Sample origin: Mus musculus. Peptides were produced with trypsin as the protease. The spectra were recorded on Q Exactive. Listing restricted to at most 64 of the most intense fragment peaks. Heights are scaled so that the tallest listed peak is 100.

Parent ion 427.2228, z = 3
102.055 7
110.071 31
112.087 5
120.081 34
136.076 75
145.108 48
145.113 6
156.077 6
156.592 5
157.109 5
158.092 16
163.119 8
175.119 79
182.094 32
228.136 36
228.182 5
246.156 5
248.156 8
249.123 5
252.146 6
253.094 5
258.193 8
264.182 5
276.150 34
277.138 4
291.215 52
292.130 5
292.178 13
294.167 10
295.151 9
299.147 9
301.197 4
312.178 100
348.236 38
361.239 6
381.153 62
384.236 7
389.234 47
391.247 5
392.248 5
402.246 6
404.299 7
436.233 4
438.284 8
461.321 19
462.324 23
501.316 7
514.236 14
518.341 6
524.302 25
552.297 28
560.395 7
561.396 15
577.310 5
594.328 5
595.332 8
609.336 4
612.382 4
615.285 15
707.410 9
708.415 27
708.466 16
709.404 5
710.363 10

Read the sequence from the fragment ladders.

The precursor, m/z 427.2228 with charge state 3+, has neutral mass 1278.647 Da.

y ladder, starting at 19.018 for water plus a proton, read from the C-terminus:
y1 175.119: +156.101 = R
y2 312.178: +137.059 = H
y4 514.236: +202.058 = tentatively A + M, or D + S, order unknown
y5 615.285: +101.049 = T
Mass difference, last y ion to MH+: 664.37 = unidentified residues

The b-ion series, read from the N-terminus, with a start of 1.007 (one proton):
b1 276.150: +275.143 = M with the terminal +144.10
b2 389.234: +113.084 = L/I
b3 552.297: +163.063 = Y

Across the two ladders, b 552.297 to the complement of y 615.285: 113.08 = L/I

Reading, N- to C-terminus: (itraq4)-MLYLT{202.058}HR (unresolved stretches are given as masses). Each L may be isoleucine.

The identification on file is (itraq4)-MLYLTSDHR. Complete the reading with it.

SD accounts for the 202.058 gap (calc. 202.059).
Total: 1278.651 Da calculated, 1278.647 Da from the precursor.

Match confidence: high
Fragment matches: 110.071 Imm-H, 112.087 Imm-R-NH3, 136.076 Imm-Y, 145.108 intact tag, 156.592 y2²⁺, 157.109 y1-H2O, 158.092 y1-NH3, 175.119 y1, 248.156 a1, 253.094 internal DH, 276.150 b1, 294.167 y2-H2O, 295.151 y2-NH3, 312.178 y2, 361.239 a2, 389.234 b2, 514.236 y4, 524.302 a3, 552.297 b3, 615.285 y5, 710.363 y6-H2O